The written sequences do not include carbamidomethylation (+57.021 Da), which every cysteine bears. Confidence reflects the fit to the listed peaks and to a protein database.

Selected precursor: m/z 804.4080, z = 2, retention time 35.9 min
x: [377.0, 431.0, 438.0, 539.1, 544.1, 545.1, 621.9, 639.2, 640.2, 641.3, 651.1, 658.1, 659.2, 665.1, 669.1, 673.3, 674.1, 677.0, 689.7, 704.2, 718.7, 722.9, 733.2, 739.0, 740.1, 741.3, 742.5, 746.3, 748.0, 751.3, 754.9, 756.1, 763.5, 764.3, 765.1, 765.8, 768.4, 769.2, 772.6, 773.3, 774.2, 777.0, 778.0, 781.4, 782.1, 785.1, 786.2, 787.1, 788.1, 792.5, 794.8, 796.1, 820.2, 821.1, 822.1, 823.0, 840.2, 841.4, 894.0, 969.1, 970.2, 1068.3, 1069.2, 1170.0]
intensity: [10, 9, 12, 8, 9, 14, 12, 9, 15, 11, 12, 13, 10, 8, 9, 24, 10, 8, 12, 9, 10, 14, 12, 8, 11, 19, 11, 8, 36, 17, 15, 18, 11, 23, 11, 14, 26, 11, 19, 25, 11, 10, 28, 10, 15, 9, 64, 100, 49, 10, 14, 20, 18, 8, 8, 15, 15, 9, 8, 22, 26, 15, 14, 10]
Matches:
  YVNYVEVTTTGPHK | almost certain, 99%
Chemical formula: C73H110N18O23; Theoretical neutral mass: 1606.7991 Da; Matched intensity: 15%; Cleavages seen: 9 of 13; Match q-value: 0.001; Order not fixed by the main ion series: Y1-V2, G11-K14
Fragment annotation:
y4: 438.0
y5: 539.1
y6: 640.2
y7: 741.3
y8: 840.2
y9: 969.1
y10: 1068.3
y12++: 673.3
b3: 377.0
b5: 639.2
a6: 740.1

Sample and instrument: enzyme=trypsin. How were the ions fragmented? By CID. Fragments were measured at unit resolution, so match them within 0.5 m/z.